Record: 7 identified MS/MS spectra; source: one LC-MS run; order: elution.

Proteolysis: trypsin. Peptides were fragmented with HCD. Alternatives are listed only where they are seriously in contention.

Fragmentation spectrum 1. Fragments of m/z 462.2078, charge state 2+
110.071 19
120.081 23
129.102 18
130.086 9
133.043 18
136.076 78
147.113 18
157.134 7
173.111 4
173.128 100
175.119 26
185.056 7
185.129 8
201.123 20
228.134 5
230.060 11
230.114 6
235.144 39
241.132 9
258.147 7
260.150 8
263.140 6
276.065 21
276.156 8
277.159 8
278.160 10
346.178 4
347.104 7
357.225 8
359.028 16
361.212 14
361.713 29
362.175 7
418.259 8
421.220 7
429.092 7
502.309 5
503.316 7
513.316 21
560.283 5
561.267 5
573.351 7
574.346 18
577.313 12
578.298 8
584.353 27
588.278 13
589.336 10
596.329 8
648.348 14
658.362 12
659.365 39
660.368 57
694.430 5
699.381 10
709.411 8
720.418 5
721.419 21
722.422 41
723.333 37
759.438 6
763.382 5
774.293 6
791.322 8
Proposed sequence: C(cam)DAGVVM(ox)R
Assignment confidence: 90%
Calculated monoisotopic mass: 922.4001 Da
Fragment annotation:
110.071 19 unknown
120.081 23 unknown
129.102 18 unknown
130.086 9 unknown
133.043 18 a1
136.076 78 unknown
147.113 18 unknown
157.134 7 unknown
173.111 4 unknown
173.128 100 unknown
175.119 26 y1
185.056 7 unknown
185.129 8 unknown
201.123 20 unknown
228.134 5 unknown
230.060 11 unknown
230.114 6 unknown
235.144 39 unknown
241.132 9 unknown
258.147 7 unknown
260.150 8 unknown
263.140 6 unknown
276.065 21 b2
276.156 8 unknown
277.159 8 unknown
278.160 10 unknown
346.178 4 unknown
347.104 7 b3
357.225 8 y3-CH4SO
359.028 16 unknown
361.212 14 unknown
361.713 29 unknown
362.175 7 unknown
418.259 8 unknown
421.220 7 y3
429.092 7 unknown
502.309 5 unknown
503.316 7 unknown
513.316 21 y5-CH4SO
560.283 5 y5-NH3
561.267 5 unknown
573.351 7 unknown
574.346 18 unknown
577.313 12 y5
578.298 8 unknown
584.353 27 y6-CH4SO
588.278 13 unknown
589.336 10 unknown
596.329 8 unknown
648.348 14 y6
658.362 12 unknown
659.365 39 unknown
660.368 57 unknown
694.430 5 unknown
699.381 10 y7-CH4SO
709.411 8 unknown
720.418 5 unknown
721.419 21 unknown
722.422 41 unknown
723.333 37 unknown
759.438 6 unknown
763.382 5 y7
774.293 6 unknown
791.322 8 unknown

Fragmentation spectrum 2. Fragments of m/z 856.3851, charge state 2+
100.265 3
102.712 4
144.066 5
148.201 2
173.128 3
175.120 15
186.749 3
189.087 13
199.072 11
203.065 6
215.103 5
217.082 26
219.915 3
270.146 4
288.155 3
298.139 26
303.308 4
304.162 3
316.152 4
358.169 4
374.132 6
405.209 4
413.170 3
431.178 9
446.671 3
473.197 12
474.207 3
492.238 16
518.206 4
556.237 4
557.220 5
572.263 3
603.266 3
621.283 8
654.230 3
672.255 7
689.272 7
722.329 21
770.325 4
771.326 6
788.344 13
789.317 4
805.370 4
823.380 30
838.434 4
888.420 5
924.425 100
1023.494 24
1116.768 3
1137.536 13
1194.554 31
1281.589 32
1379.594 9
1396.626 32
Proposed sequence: DTVDSGNVTTTESTER
Assignment confidence: 99%
Calculated monoisotopic mass: 1710.7544 Da
Fragment annotation:
100.265 3 unknown
102.712 4 unknown
144.066 5 unknown
148.201 2 unknown
173.128 3 unknown
175.120 15 y1
186.749 3 unknown
189.087 13 a2
199.072 11 b2-H2O
203.065 6 internal DS
215.103 5 internal VD
217.082 26 b2
219.915 3 unknown
270.146 4 unknown
288.155 3 a3
298.139 26 b3-H2O
303.308 4 unknown
304.162 3 y2
316.152 4 b3
358.169 4 internal SGNV
374.132 6 internal DSGN
405.209 4 y3
413.170 3 b4-H2O
431.178 9 b4
446.671 3 unknown
473.197 12 unknown
474.207 3 unknown
492.238 16 y4
518.206 4 b5
556.237 4 unknown
557.220 5 b6-H2O
572.263 3 unknown
603.266 3 y5-H2O
621.283 8 y5
654.230 3 unknown
672.255 7 b7-NH3
689.272 7 b7
722.329 21 y6
770.325 4 b8-H2O
771.326 6 b8-NH3
788.344 13 b8
789.317 4 unknown
805.370 4 y7-H2O
823.380 30 y7
838.434 4 unknown
888.420 5 unknown
924.425 100 y8
1023.494 24 y9
1116.768 3 unknown
1137.536 13 y10
1194.554 31 y11
1281.589 32 y12
1379.594 9 y13-NH3
1396.626 32 y13

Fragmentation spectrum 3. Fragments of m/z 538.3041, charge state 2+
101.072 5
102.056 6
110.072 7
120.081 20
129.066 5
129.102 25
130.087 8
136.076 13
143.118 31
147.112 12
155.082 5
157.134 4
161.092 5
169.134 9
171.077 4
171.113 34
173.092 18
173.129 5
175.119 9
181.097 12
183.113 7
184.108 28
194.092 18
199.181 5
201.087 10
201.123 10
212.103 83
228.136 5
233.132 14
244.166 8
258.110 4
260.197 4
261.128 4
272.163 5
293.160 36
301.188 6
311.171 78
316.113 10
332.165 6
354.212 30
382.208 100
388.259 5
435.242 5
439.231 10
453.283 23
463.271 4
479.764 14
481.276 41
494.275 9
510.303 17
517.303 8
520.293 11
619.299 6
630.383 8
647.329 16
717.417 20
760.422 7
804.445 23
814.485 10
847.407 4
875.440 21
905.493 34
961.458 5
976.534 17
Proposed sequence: VATSSLEQLK
Assignment confidence: 99%
Calculated monoisotopic mass: 1074.5921 Da
Fragment annotation:
101.072 5 Q immonium
102.056 6 E immonium
110.072 7 unknown
120.081 20 unknown
129.066 5 unknown
129.102 25 y1-H2O
130.087 8 y1-NH3
136.076 13 unknown
143.118 31 a2
147.112 12 y1
155.082 5 unknown
157.134 4 unknown
161.092 5 unknown
169.134 9 unknown
171.077 4 unknown
171.113 34 b2
173.092 18 unknown
173.129 5 unknown
175.119 9 unknown
181.097 12 unknown
183.113 7 unknown
184.108 28 unknown
194.092 18 unknown
199.181 5 unknown
201.087 10 unknown
201.123 10 unknown
212.103 83 unknown
228.136 5 unknown
233.132 14 unknown
244.166 8 a3
258.110 4 unknown
260.197 4 y2
261.128 4 unknown
272.163 5 b3
293.160 36 unknown
301.188 6 unknown
311.171 78 unknown
316.113 10 unknown
332.165 6 unknown
354.212 30 unknown
382.208 100 unknown
388.259 5 y3
435.242 5 unknown
439.231 10 unknown
453.283 23 unknown
463.271 4 unknown
479.764 14 y9-H2O^2+
481.276 41 unknown
494.275 9 unknown
510.303 17 unknown
517.303 8 y4
520.293 11 unknown
619.299 6 unknown
630.383 8 y5
647.329 16 unknown
717.417 20 y6
760.422 7 unknown
804.445 23 y7
814.485 10 unknown
847.407 4 unknown
875.440 21 unknown
905.493 34 y8
961.458 5 unknown
976.534 17 y9

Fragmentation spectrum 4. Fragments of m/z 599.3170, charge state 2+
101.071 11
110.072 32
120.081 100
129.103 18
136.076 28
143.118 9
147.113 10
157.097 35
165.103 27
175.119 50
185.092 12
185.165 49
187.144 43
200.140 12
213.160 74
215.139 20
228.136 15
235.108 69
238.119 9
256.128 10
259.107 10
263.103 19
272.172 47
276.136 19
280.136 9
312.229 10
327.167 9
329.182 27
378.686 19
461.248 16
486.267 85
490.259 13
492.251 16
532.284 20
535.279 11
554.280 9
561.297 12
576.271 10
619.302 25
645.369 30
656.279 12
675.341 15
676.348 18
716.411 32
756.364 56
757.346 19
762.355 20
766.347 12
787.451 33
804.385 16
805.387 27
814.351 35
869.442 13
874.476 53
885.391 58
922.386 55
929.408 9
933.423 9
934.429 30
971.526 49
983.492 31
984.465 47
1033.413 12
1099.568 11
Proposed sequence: TLNIHELSDR
Assignment confidence: 99%
Calculated monoisotopic mass: 1196.6149 Da
Fragment annotation:
101.071 11 unknown
110.072 32 H immonium
120.081 100 unknown
129.103 18 unknown
136.076 28 unknown
143.118 9 unknown
147.113 10 unknown
157.097 35 unknown
165.103 27 unknown
175.119 50 y1
185.092 12 unknown
185.165 49 unknown
187.144 43 a2
200.140 12 unknown
213.160 74 unknown
215.139 20 b2
228.136 15 unknown
235.108 69 unknown
238.119 9 unknown
256.128 10 unknown
259.107 10 unknown
263.103 19 unknown
272.172 47 unknown
276.136 19 unknown
280.136 9 unknown
312.229 10 unknown
327.167 9 unknown
329.182 27 b3
378.686 19 y6^2+
461.248 16 unknown
486.267 85 unknown
490.259 13 y4
492.251 16 y8^2+
532.284 20 unknown
535.279 11 unknown
554.280 9 unknown
561.297 12 unknown
576.271 10 unknown
619.302 25 y5
645.369 30 unknown
656.279 12 unknown
675.341 15 unknown
676.348 18 unknown
716.411 32 unknown
756.364 56 y6
757.346 19 unknown
762.355 20 unknown
766.347 12 unknown
787.451 33 unknown
804.385 16 unknown
805.387 27 unknown
814.351 35 unknown
869.442 13 y7
874.476 53 unknown
885.391 58 unknown
922.386 55 unknown
929.408 9 unknown
933.423 9 unknown
934.429 30 unknown
971.526 49 unknown
983.492 31 y8
984.465 47 unknown
1033.413 12 unknown
1099.568 11 unknown

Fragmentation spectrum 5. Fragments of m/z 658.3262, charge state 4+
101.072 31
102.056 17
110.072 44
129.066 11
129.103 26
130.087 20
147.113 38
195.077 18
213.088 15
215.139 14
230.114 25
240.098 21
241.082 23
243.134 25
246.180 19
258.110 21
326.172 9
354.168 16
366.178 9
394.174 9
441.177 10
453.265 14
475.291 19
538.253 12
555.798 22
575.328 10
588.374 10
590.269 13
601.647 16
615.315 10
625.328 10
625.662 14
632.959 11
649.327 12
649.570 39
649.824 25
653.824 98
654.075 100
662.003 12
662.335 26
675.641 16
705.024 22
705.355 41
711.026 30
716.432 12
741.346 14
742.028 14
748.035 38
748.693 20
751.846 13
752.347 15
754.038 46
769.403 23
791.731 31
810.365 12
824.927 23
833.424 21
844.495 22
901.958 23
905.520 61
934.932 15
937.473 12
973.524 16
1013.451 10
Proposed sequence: QELEEQAHQAQLDHEQQITQVK
Assignment confidence: 99%
Calculated monoisotopic mass: 2629.2732 Da
Fragment annotation:
101.072 31 a1
102.056 17 E immonium
110.072 44 H immonium
129.066 11 unknown
129.103 26 y1-H2O
130.087 20 y1-NH3
147.113 38 y1
195.077 18 unknown
213.088 15 unknown
215.139 14 internal IT
230.114 25 a2
240.098 21 b2-H2O
241.082 23 b2-NH3
243.134 25 internal EL
246.180 19 y2
258.110 21 b2
326.172 9 unknown
354.168 16 b3-NH3
366.178 9 internal LDH
394.174 9 unknown
441.177 10 unknown
453.265 14 unknown
475.291 19 y4
538.253 12 b9-H2O^2+
555.798 22 y9^2+
575.328 10 unknown
588.374 10 y5
590.269 13 unknown
601.647 16 y15^3+
615.315 10 unknown
625.328 10 y16^3+
625.662 14 y16^3+ isotope
632.959 11 unknown
649.327 12 unknown
649.570 39 unknown
649.824 25 unknown
653.824 98 p-H2O^4+
654.075 100 p-NH3^4+
662.003 12 unknown
662.335 26 unknown
675.641 16 unknown
705.024 22 unknown
705.355 41 unknown
711.026 30 y18^3+
716.432 12 y6
741.346 14 unknown
742.028 14 unknown
748.035 38 unknown
748.693 20 unknown
751.846 13 b13-H2O^2+
752.347 15 b13-NH3^2+
754.038 46 y19^3+
769.403 23 y13^2+
791.731 31 y20^3+
810.365 12 b7-H2O
824.927 23 y14-NH3^2+
833.424 21 y14^2+
844.495 22 y7
901.958 23 y15^2+
905.520 61 unknown
934.932 15 unknown
937.473 12 y16^2+
973.524 16 y8
1013.451 10 b17-NH3^2+

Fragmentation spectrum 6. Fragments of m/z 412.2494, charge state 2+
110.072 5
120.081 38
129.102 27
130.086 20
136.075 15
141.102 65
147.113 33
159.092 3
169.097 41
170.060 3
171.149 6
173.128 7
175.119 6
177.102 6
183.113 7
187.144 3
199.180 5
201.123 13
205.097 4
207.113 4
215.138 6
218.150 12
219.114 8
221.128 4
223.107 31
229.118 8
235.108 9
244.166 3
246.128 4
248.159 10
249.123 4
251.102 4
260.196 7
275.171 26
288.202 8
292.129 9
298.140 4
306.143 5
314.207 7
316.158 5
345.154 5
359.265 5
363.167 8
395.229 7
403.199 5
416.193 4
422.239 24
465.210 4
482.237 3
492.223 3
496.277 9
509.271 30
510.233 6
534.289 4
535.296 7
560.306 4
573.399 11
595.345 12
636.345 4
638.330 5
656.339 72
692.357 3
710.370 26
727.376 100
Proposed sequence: SYTIVIK
Assignment confidence: 85%
Calculated monoisotopic mass: 822.4851 Da
Fragment annotation:
110.072 5 unknown
120.081 38 unknown
129.102 27 y1-H2O
130.086 20 y1-NH3
136.075 15 Y immonium
141.102 65 unknown
147.113 33 y1
159.092 3 unknown
169.097 41 unknown
170.060 3 unknown
171.149 6 unknown
173.128 7 unknown
175.119 6 unknown
177.102 6 unknown
183.113 7 unknown
187.144 3 unknown
199.180 5 unknown
201.123 13 unknown
205.097 4 unknown
207.113 4 unknown
215.138 6 unknown
218.150 12 unknown
219.114 8 unknown
221.128 4 unknown
223.107 31 a2
229.118 8 unknown
235.108 9 unknown
244.166 3 unknown
246.128 4 unknown
248.159 10 unknown
249.123 4 unknown
251.102 4 b2
260.196 7 y2
275.171 26 unknown
288.202 8 unknown
292.129 9 unknown
298.140 4 unknown
306.143 5 unknown
314.207 7 unknown
316.158 5 unknown
345.154 5 unknown
359.265 5 y3
363.167 8 unknown
395.229 7 unknown
403.199 5 unknown
416.193 4 unknown
422.239 24 unknown
465.210 4 unknown
482.237 3 unknown
492.223 3 unknown
496.277 9 unknown
509.271 30 unknown
510.233 6 unknown
534.289 4 unknown
535.296 7 unknown
560.306 4 unknown
573.399 11 y5
595.345 12 unknown
636.345 4 unknown
638.330 5 unknown
656.339 72 unknown
692.357 3 unknown
710.370 26 unknown
727.376 100 unknown

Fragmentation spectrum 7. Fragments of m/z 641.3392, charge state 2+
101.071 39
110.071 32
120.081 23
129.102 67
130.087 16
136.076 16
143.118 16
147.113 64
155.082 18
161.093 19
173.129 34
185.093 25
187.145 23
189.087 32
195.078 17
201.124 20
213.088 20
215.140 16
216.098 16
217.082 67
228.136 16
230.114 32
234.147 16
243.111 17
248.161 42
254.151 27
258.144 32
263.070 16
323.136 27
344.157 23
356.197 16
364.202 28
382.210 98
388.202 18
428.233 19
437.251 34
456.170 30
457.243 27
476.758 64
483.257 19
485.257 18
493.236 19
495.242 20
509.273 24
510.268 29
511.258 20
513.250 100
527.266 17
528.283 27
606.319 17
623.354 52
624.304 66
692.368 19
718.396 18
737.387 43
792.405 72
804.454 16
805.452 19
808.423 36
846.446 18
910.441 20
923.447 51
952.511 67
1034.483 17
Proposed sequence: SELPHLEELSK
Assignment confidence: 99%
Calculated monoisotopic mass: 1280.6612 Da
Fragment annotation:
101.071 39 unknown
110.071 32 H immonium
120.081 23 unknown
129.102 67 y1-H2O
130.087 16 y1-NH3
136.076 16 unknown
143.118 16 unknown
147.113 64 y1
155.082 18 unknown
161.093 19 unknown
173.129 34 unknown
185.093 25 unknown
187.145 23 unknown
189.087 32 a2
195.078 17 unknown
201.124 20 unknown
213.088 20 unknown
215.140 16 unknown
216.098 16 unknown
217.082 67 b2
228.136 16 unknown
230.114 32 unknown
234.147 16 y2
243.111 17 unknown
248.161 42 unknown
254.151 27 unknown
258.144 32 unknown
263.070 16 unknown
323.136 27 unknown
344.157 23 unknown
356.197 16 unknown
364.202 28 unknown
382.210 98 unknown
388.202 18 unknown
428.233 19 y7^2+
437.251 34 unknown
456.170 30 unknown
457.243 27 unknown
476.758 64 y8^2+
483.257 19 unknown
485.257 18 unknown
493.236 19 unknown
495.242 20 unknown
509.273 24 unknown
510.268 29 unknown
511.258 20 unknown
513.250 100 unknown
527.266 17 unknown
528.283 27 unknown
606.319 17 unknown
623.354 52 unknown
624.304 66 unknown
692.368 19 unknown
718.396 18 y6
737.387 43 unknown
792.405 72 unknown
804.454 16 unknown
805.452 19 unknown
808.423 36 unknown
846.446 18 unknown
910.441 20 unknown
923.447 51 unknown
952.511 67 y8
1034.483 17 unknown
Further peaks fit a co-eluting peptide: ETQDALDNFTK, charge 2, m/z 641.30; its peaks: y2 248.161, y4 509.273, y5 624.304, y6 737.387, y7 808.423, y8 923.447